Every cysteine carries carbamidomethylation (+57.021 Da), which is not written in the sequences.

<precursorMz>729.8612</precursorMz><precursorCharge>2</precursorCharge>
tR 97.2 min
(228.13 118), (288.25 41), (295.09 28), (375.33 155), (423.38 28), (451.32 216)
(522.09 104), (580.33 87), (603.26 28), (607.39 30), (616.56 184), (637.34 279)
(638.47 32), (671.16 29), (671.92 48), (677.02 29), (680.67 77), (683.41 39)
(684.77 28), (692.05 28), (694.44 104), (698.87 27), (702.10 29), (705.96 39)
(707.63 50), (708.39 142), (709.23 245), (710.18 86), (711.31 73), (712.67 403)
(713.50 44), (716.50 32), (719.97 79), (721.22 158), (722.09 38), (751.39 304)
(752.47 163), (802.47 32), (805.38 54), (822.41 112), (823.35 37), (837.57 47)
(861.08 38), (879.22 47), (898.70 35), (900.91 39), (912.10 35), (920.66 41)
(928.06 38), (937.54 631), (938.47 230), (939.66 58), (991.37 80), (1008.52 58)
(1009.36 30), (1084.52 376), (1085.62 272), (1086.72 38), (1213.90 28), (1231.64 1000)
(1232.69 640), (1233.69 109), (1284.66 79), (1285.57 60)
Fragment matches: 288.25 [y2]; 451.32 [y3]; 580.33 [y4]; 637.34 [y5]; 751.39 [y6]; 937.54 [y7]; 1084.52 [y8]; 1231.64 [y9]; 616.56 [y9^2]; 228.13 [b2]; 375.33 [b3]; 522.09 [b4]; 708.39 [b5]; 822.41 [b6]; 1008.52 [b8]; 1284.66 [b10]; 805.38 [b6-17]; 991.37 [b8-17]; 721.22 [prec-18^2]; 638.47 [y5 13C]; 752.47 [y6 13C]; 823.35 [b6 13C]; 938.47 [y7 13C]; 1009.36 [b8 13C]; 1085.62 [y8 13C]; 1232.69 [y9 13C]; 1285.57 [b10 13C]
Peptide call: VQFFWNGEYIR
ID confidence: 0.99
Chemical formula: C71H95N17O17
Share of listed intensity explained: 72%
Species: Amphora coffeiformis
Neutral mass: 1457.708 Da
Residues whose order the peaks leave open: V1-Q2

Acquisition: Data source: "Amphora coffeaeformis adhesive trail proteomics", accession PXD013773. The biological material was derived from Amphora coffeiformis. Conditions of this sample: material: adhesive trail material. Peptides were produced with trypsin as the protease. Fragment m/z values are accurate only to about 0.5.